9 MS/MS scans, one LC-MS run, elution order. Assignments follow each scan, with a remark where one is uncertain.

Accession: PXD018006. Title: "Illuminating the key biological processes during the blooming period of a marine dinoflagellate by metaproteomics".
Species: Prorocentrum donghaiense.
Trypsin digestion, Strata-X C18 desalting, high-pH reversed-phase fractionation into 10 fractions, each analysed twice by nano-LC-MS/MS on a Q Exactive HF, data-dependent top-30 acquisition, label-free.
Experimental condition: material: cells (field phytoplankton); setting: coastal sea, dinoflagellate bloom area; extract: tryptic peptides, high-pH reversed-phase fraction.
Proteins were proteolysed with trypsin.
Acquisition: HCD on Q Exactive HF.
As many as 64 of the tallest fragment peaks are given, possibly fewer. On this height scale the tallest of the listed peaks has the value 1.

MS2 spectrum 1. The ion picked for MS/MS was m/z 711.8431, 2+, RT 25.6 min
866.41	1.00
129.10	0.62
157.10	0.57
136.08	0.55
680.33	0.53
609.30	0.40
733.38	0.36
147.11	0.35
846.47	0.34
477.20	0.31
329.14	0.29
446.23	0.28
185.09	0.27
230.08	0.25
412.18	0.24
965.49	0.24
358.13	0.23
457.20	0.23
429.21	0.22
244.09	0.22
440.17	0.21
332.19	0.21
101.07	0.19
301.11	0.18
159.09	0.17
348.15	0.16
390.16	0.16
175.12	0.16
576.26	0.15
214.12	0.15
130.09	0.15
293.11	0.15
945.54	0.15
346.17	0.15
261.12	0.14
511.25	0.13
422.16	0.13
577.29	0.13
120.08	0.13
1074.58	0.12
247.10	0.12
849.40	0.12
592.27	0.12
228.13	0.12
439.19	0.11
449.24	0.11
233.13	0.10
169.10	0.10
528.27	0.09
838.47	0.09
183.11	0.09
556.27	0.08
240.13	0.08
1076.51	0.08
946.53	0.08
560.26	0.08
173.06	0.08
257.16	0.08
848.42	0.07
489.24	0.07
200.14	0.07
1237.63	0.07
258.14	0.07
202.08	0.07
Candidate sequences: {"VGGDQVWAYNGQK isolated at M+1": "99%"}
Annotated peaks: 101.07 (immonium Q), 129.10 (a2), 130.09 (y1-NH3), 136.08 (immonium Y), 147.11 (y1), 157.10 (b2), 159.09 (immonium W), 173.06 (internal GD), 200.14 (internal QV-CO), 214.12 (b3), 228.13 (internal QV), 230.08 (internal GGD), 244.09 (internal DQ), 257.16 (y2-H2O), 258.14 (y2-NH3), 301.11 (internal GDQ), 329.14 (b4), 332.19 (y3), 358.13 (internal GGDQ), 429.21 (y4-NH3), 439.19 (b5-H2O), 440.17 (b5-NH3), 446.23 (y4), 457.20 (b5), 528.27 (a6), 556.27 (b6), 592.27 (y5-NH3), 609.30 (y5), 680.33 (y6), 849.40 (y7-NH3), 866.41 (y7), 965.49 (y8), 1076.51 (y9-NH3)

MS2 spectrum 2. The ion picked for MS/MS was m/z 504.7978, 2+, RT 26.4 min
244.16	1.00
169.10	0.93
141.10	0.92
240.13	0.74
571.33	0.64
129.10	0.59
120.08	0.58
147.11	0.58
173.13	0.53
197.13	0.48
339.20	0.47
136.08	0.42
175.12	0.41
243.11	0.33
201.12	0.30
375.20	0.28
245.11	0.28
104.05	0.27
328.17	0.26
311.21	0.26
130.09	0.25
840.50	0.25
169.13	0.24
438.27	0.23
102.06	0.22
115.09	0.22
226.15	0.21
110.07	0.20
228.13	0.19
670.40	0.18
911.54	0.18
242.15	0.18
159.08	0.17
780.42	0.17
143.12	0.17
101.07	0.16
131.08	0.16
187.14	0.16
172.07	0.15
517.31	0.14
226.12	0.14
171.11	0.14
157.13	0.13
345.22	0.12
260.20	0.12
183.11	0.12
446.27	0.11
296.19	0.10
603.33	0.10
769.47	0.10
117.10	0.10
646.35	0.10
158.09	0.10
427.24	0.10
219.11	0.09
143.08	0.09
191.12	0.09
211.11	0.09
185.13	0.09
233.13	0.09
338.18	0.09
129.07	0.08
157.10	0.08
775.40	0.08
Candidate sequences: {"PAAVVPVMPK": "99%"}
Annotated peaks: 104.05 (immonium M), 115.09 (internal AA-CO), 129.10 (y1-H2O), 130.09 (y1-NH3), 141.10 (a2), 143.08 (internal AA), 143.12 (internal AV-CO), 147.11 (y1), 169.10 (b2), 169.13 (internal VP-CO), 171.11 (internal AV), 197.13 (internal VP), 226.15 (y2-H2O), 240.13 (b3), 242.15 (internal AAV), 244.16 (y2), 296.19 (internal VVP), 311.21 (a4), 328.17 (internal PVM), 339.20 (b4), 375.20 (y3), 427.24 (internal VPVM), 438.27 (b5), 517.31 (b6-H2O), 571.33 (y5), 769.47 (y7), 840.50 (y8), 911.54 (y9)

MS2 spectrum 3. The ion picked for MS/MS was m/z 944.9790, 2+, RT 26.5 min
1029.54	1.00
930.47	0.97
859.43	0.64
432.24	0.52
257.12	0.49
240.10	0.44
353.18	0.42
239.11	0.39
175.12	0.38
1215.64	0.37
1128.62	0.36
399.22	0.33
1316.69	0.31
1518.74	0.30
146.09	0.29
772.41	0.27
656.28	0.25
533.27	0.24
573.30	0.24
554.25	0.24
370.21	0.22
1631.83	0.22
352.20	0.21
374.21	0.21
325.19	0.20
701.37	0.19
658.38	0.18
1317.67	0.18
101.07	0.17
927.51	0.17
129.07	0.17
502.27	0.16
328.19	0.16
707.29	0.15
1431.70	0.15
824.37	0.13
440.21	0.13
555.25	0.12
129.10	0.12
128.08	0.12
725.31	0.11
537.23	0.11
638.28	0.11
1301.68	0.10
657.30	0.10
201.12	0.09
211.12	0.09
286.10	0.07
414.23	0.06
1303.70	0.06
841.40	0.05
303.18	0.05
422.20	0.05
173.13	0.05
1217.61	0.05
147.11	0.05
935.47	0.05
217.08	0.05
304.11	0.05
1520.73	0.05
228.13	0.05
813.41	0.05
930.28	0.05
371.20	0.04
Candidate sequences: {"QQLSDTSVVASAQAQAQR isolated at M+1": "99%"}
Annotated peaks: 101.07 (a1), 173.13 (internal LS-CO), 175.12 (y1), 201.12 (internal LS), 217.08 (internal DT), 239.11 (b2-H2O), 240.10 (b2-NH3), 257.12 (b2), 303.18 (y2), 304.11 (internal SDT), 352.20 (b3-H2O), 353.18 (b3-NH3), 370.21 (b3), 374.21 (y3), 440.21 (b4-NH3), 502.27 (y4), 554.25 (b5-H2O), 573.30 (y5), 656.28 (b6-NH3), 701.37 (y6), 772.41 (y7), 841.40 (b8-H2O), 859.43 (y8), 930.47 (y9), 935.47 (parent-H2O 2+), 1128.62 (y11), 1215.64 (y12), 1316.69 (y13), 1431.70 (y14), 1518.74 (y15), 1631.83 (y16)

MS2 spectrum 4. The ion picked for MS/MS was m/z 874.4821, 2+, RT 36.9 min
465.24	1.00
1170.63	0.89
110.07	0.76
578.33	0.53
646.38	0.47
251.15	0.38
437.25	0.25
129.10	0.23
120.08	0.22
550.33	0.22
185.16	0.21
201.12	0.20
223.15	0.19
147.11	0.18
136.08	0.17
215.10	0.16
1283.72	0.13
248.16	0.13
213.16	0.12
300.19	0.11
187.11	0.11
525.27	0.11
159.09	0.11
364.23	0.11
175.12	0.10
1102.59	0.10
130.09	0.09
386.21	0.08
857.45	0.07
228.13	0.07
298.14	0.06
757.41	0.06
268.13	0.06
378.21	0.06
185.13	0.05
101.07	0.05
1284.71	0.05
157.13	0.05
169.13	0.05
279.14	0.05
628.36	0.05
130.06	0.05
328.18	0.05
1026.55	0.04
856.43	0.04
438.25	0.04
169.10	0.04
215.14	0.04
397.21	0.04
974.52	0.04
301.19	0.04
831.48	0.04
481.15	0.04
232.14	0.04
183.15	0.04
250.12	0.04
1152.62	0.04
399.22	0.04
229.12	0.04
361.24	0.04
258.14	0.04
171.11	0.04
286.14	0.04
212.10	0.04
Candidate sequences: {"EVVHLPAEVQPSTLTK": "75%"}
Annotated peaks: 101.07 (immonium Q), 110.07 (immonium H), 129.10 (y1-H2O), 130.09 (y1-NH3), 147.11 (y1), 169.10 (internal PA), 201.12 (a2), 215.14 (internal TL), 223.15 (internal HL-CO), 228.13 (internal VQ), 229.12 (b2), 248.16 (y2), 251.15 (internal HL), 268.13 (internal PST-H2O), 286.14 (internal PST), 298.14 (internal PAE), 300.19 (a3), 328.18 (b3), 361.24 (y3), 397.21 (internal PAEV), 399.22 (internal PSTL), 437.25 (y8 2+), 465.24 (b4), 525.27 (internal PAEVQ), 550.33 (a5), 578.33 (b5), 628.36 (y6-H2O), 646.38 (y6), 757.41 (y7-NH3), 857.45 (b8-H2O), 974.52 (b9), 1102.59 (b10), 1152.62 (y11-H2O), 1170.63 (y11), 1283.72 (y12)

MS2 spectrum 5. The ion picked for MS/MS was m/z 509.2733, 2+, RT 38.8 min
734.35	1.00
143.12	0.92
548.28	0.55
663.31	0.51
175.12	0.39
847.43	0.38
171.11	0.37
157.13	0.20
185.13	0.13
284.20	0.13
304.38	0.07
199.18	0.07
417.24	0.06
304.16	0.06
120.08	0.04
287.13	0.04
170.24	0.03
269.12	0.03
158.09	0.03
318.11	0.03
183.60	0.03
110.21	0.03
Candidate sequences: none found

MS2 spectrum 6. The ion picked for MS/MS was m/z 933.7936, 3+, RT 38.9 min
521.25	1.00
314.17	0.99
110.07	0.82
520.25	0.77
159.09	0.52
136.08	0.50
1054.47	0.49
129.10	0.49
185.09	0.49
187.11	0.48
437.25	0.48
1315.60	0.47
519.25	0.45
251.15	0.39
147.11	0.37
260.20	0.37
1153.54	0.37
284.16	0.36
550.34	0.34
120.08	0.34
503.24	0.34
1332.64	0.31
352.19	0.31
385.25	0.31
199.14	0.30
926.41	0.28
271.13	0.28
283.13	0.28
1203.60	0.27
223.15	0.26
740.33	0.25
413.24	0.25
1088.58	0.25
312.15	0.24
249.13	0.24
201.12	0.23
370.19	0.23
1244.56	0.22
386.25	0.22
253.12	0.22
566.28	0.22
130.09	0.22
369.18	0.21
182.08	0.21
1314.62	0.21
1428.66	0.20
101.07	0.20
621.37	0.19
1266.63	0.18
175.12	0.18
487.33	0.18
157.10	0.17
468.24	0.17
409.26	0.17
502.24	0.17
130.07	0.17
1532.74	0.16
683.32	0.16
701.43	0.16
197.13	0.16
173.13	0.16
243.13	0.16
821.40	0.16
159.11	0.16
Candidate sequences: {"RYEAYGWQVLTVEDGNTDVDAIRK isolated at M+1": "99%"}
Annotated peaks: 101.07 (immonium Q), 129.10 (y1-H2O), 130.09 (y1-NH3), 136.08 (immonium Y), 147.11 (y1), 159.09 (immonium W), 487.33 (y4), 502.24 (b4-H2O), 520.25 (b4), 683.32 (b5), 701.43 (y6), 740.33 (b6), 926.41 (b7), 1054.47 (b8), 1088.58 (y10), 1153.54 (b9), 1203.60 (y11), 1266.63 (b10), 1314.62 (y12-H2O), 1315.60 (y12-NH3), 1332.64 (y12), 1532.74 (y14)

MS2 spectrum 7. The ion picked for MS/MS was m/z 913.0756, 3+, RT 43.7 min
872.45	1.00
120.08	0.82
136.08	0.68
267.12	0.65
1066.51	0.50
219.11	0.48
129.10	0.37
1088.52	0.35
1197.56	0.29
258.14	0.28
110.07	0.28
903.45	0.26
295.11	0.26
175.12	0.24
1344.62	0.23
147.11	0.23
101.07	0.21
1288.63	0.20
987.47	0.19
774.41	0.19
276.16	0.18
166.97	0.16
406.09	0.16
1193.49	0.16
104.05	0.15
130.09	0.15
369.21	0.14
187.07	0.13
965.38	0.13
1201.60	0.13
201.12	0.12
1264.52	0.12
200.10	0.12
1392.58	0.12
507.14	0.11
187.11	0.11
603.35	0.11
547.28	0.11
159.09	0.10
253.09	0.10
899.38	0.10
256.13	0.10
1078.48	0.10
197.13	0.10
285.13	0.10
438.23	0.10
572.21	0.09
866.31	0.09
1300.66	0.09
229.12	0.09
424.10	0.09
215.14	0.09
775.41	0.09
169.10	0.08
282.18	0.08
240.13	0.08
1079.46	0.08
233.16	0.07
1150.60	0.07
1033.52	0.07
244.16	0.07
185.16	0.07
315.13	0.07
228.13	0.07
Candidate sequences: {"YMATM[Oxidation]HDVLDAQFMYENLRDEK isolated at M+1": "70%", "YMSTMHDVLDAQFMYENLRDEK isolated at M+1": "25%", "YMATMH[Oxidation]DVLDAQFMYENLRDEK isolated at M+1": "5%"}
Annotated peaks (first sequence): 101.07 (immonium Q), 104.05 (immonium M), 110.07 (immonium H), 120.08 (immonium F), 129.10 (y1-H2O), 130.09 (y1-NH3), 136.08 (immonium Y), 147.11 (y1), 187.07 (internal DA), 200.10 (internal AQ), 201.12 (internal LD-CO), 228.13 (internal NL), 229.12 (internal LD), 253.09 (internal HD), 258.14 (y2-H2O), 267.12 (a2), 276.16 (y2), 295.11 (b2), 315.13 (internal DAQ), 547.28 (y4), 774.41 (y6), 866.31 (b7), 903.45 (y7), 965.38 (b8), 1066.51 (y8), 1078.48 (b9), 1193.49 (b10), 1197.56 (y9), 1264.52 (b11), 1344.62 (y10), 1392.58 (b12)

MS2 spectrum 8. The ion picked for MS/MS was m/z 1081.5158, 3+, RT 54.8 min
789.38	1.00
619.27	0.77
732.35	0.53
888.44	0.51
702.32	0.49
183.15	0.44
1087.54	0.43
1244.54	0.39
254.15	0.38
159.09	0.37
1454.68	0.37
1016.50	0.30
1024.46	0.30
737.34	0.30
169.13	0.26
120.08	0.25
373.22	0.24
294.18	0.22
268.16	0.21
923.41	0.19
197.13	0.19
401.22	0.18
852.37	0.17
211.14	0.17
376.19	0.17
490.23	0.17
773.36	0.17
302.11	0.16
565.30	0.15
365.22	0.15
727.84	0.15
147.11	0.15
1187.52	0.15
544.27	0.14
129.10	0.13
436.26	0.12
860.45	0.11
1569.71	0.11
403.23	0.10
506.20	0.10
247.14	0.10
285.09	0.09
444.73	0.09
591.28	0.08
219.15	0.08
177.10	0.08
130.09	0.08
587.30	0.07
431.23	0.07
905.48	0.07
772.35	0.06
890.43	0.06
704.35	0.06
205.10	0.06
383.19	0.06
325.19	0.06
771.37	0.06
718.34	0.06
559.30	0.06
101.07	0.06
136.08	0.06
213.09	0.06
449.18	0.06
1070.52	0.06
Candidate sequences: {"AFE[Methyl]NELGVQAPLGFWDPIGYTADGDEAAFK": "20%", "AFENE[Methyl]LGVQAPLGFWDPIGYTADGDEAAFK": "20%"}
The doubt is over which residue is modified.
Annotated peaks (first sequence): 101.07 (immonium Q), 120.08 (immonium F), 129.10 (y1-H2O), 130.09 (y1-NH3), 136.08 (immonium Y), 147.11 (y1), 159.09 (immonium W), 268.16 (internal PLG), 294.18 (y2), 365.22 (y3), 383.19 (internal DPIG), 431.23 (internal PIGY), 449.18 (internal FWD), 506.20 (internal GFWD), 565.30 (y5), 718.34 (b6), 727.84 (y14 2+), 737.34 (y7), 852.37 (y8), 923.41 (y9), 1024.46 (y10), 1187.52 (y11), 1244.54 (y12), 1454.68 (y14), 1569.71 (y15)

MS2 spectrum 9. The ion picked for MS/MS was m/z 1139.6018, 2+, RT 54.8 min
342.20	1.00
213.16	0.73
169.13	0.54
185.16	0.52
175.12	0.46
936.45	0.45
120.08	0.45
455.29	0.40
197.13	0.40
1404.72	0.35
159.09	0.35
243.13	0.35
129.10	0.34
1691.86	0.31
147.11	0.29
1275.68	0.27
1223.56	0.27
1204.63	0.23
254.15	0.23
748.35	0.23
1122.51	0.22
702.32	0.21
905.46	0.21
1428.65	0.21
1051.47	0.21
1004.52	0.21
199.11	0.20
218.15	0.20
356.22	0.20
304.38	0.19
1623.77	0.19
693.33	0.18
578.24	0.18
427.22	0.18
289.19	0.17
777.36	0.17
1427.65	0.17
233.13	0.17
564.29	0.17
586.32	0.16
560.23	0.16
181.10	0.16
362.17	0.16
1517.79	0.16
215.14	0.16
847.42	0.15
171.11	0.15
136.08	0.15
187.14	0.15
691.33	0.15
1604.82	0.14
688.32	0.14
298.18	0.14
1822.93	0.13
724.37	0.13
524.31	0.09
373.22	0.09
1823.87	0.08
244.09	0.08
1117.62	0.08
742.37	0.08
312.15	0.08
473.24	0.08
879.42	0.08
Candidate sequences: {"VLELM[Oxidation]SGLEATIVKETEEAAK isolated at M+1": "98%"}
Annotated peaks: 129.10 (y1-H2O), 147.11 (y1), 185.16 (a2), 213.16 (b2), 218.15 (y2), 289.19 (y3), 342.20 (b3), 356.22 (internal LEL), 455.29 (b4), 777.36 (y7), 905.46 (y8), 1004.52 (y9), 1117.62 (y10)